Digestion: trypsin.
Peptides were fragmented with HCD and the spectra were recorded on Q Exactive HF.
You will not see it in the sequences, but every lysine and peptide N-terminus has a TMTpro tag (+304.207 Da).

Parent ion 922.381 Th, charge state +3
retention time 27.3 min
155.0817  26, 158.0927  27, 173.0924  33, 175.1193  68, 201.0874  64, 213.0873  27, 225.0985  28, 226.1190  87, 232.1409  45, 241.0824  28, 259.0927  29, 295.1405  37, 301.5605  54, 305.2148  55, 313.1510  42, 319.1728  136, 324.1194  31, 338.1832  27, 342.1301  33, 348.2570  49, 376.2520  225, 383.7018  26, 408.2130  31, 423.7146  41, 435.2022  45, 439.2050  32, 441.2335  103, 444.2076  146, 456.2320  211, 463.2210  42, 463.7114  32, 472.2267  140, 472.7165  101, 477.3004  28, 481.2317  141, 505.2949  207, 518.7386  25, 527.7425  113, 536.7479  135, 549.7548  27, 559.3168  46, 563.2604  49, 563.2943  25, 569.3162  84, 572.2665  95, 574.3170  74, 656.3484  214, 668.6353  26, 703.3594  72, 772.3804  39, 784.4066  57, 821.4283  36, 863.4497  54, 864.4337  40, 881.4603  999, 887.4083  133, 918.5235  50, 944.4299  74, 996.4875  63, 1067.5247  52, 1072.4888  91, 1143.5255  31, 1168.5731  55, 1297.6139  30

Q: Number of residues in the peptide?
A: The peptide has 22 residues.

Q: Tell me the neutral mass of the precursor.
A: The neutral mass is 2764.121 Da, from (m/z − 1.00728) × 3.

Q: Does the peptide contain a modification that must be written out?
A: Yes, the peptide is modified: phosphorylation on S3 and phosphorylation on S5.

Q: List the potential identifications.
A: AES(ph)ES(ph)DGQAEETADPQSLHSGR, probability 0.99

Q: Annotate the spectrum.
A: 155.0817 (int. TA-H2O) | 158.0927 (y1-NH3) | 173.0924 (int. TA) | 175.1193 (y1) | 201.0874 (int. AE) | 213.0873 (int. DP) | 225.0985 (int. HS) | 226.1190 (int. PQ) | 232.1409 (y2) | 241.0824 (int. EE-H2O) | 259.0927 (int. EE) | 295.1405 (int. PQS-H2O) | 305.2148 (whole tag) | 313.1510 (int. PQS) | 319.1728 (y3) | 338.1832 (int. SLH) | 348.2570 (a1) | 376.2520 (b1) | 383.7018 (y7-H2O(2+)) | 439.2050 (y4-NH3) | 441.2335 (y8(2+)) | 456.2320 (y4) | 477.3004 (a2) | 505.2949 (b2) | 563.2943 (int. PQSLH) | 569.3162 (y5) | 574.3170 (b3-H3PO4) | 656.3484 (y6) | 703.3594 (b4-H3PO4) | 784.4066 (y7) | 863.4497 (y8-H2O) | 864.4337 (y8-NH3) | 881.4603 (y8) | 996.4875 (y9) | 1067.5247 (y10) | 1168.5731 (y11) | 1297.6139 (y12)

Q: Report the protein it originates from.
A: Eukaryotic translation initiation factor 4 gamma 3 (Eif4g3, Q80XI3), residues 468 to 489.

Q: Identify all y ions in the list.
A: y1, y2, y3, y4, y5, y6, y7, y8, y9, y10, y11 and y12.